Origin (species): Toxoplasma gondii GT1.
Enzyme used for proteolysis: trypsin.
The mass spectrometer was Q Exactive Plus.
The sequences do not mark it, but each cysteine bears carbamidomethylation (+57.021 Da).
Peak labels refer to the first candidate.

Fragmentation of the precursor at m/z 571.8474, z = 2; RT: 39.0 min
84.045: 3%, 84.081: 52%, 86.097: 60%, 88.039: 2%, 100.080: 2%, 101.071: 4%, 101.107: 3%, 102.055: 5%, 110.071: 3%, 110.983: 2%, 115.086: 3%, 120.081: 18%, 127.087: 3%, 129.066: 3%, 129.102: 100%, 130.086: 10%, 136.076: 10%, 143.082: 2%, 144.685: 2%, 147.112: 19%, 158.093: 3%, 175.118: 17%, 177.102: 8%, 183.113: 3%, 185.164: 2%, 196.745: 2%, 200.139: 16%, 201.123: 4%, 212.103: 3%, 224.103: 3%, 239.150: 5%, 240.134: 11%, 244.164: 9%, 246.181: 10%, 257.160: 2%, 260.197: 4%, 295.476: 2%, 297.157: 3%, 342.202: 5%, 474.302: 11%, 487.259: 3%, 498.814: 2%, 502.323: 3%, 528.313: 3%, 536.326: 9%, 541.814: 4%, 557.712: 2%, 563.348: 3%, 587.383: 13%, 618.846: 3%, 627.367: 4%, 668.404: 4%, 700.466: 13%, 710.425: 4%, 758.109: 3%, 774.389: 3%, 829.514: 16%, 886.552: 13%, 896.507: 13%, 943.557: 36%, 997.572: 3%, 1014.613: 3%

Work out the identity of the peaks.
y1 at 175.118 | y4 at 474.302 | y5 at 587.383 | y6 at 700.466 | y7 at 829.514 | y8 at 943.557 | y9^2 at 536.326 | b2 at 200.139 | y1-NH3 at 158.093 | b2-NH3 at 183.113 | b3-NH3 at 297.157 | Imm-E-H2O at 84.045 | Imm-K-NH3 at 84.081 | Imm-L/I at 86.097 | Imm-K at 101.107 | Imm-E at 102.055

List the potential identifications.
1. AKNELLSVLR (confidence 99%)

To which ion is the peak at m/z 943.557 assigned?
Identity of m/z 943.557: y8 - the last 8 residues (NELLSVLR), charge 1+.

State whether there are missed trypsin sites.
1: after K2.